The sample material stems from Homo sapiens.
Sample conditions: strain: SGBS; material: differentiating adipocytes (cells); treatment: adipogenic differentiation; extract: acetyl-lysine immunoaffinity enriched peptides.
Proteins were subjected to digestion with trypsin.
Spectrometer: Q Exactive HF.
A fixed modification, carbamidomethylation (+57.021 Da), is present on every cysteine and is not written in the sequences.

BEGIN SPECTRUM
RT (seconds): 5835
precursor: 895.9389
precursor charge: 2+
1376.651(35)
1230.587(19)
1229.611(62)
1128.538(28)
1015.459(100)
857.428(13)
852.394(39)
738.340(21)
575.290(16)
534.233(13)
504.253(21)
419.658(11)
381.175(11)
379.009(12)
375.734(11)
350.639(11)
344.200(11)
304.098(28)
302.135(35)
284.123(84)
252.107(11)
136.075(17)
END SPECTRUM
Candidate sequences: {"DSVIFTLYNYASNQR": 0.99}
Mods: none; Calculated mass: 1789.8635 Da; Intensity explained: 61%; Backbone bonds with an ion: 7 of 14; Termini: one end was not made by the enzyme; Order taken from the database: D1-V3, F5-T6, N9-Y10, S12-R15
Marked peaks:
  504.25 y(4)
  575.29 y(5)
  852.39 y(7)
  1015.46 y(8)
  1128.54 y(9)
  1376.65 y(11)
  302.14 b(3)
  284.12 b(3)-H2O
  136.08 Y immonium